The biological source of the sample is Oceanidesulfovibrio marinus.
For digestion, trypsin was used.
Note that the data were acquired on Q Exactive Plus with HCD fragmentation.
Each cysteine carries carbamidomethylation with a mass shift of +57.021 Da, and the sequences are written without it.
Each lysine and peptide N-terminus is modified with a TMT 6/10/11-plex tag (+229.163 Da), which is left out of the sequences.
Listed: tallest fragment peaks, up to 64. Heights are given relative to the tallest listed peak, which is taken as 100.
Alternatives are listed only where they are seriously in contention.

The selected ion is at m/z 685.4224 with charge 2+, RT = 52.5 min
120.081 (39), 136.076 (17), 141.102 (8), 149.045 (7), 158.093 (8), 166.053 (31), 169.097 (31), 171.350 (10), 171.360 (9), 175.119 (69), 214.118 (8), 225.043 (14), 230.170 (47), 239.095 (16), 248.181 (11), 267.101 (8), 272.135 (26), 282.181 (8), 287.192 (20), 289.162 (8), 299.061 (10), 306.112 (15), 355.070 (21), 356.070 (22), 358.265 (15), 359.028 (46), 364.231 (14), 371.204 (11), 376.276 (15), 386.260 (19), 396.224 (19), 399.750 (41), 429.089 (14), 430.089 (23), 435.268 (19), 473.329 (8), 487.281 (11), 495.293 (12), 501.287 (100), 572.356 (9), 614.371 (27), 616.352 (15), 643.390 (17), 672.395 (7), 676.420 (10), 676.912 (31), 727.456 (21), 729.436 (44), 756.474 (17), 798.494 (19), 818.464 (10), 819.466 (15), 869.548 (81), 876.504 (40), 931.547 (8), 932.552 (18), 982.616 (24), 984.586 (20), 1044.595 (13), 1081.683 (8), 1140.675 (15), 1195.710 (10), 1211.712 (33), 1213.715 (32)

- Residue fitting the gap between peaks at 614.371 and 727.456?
  For a gap of 113.085, the match is leucine or isoleucine (L/I), with residue mass 113.084.

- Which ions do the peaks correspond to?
  158.093 y1-NH3, 175.119 y1, 214.118 VN internal, 230.170 whole tag, 272.135 y2-NH3, 287.192 b1, 289.162 y2, 358.265 a2, 371.204 y3-NH3, 386.260 b2, 501.287 b3, 572.356 y5, 614.371 b4, 643.390 y6, 676.420 prec-H2O 2+, 676.912 prec-NH3 2+, 727.456 b5, 756.474 y7, 798.494 b6, 982.616 b8, 984.586 y9, 1081.683 b9

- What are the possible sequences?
  GVDIIAAIVNR
How sure: 99%

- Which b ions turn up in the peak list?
  b1, b2, b3, b4, b5, b6, b8 and b9.

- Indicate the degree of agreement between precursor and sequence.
  Theory gives m/z 685.4219; the error is then +0.8 ppm.